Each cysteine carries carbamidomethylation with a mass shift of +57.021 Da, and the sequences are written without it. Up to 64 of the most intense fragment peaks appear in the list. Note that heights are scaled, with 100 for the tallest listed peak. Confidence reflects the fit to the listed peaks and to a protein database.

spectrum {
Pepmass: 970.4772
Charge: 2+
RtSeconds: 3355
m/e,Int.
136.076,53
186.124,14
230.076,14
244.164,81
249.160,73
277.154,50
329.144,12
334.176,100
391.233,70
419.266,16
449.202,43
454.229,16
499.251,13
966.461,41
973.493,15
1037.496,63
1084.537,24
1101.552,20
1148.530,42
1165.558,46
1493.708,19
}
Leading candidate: IYGLDNVQAGEM(+15.99)LEFPK - very high
Molecular formula: C87H134N20O28S | Precursor error: +0.1 ppm | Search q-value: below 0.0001 | Source protein: ATP synthase subunit alpha (atpA, B8H5I2) | Protein's organism: Caulobacter vibrioides | Precursor neutral mass: 1938.940 Da | Order not shown by the fragments: I1-Y2, L4-V7, G10-E14, P16-K17
Marked peaks: {"136.076": "immonium Y", "230.076": "internal DN", "244.164": "y2", "249.160": "a2", "277.154": "b2", "329.144": "internal DNV", "334.176": "b3", "391.233": "y3", "449.202": "internal YGLD", "966.461": "y8", "973.493": "y9-64", "1037.496": "y9", "1101.552": "y10-64", "1148.530": "y10-17", "1165.558": "y10"}

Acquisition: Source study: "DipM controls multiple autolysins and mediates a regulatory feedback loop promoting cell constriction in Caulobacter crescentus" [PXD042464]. The specimen is from Caulobacter vibrioides. Sample conditions: strain: NA1000 derivative; material: cells; extract: anti-FLAG co-immunoprecipitation after formaldehyde crosslinking. Digested with trypsin. Measured on Q Exactive Plus (HCD).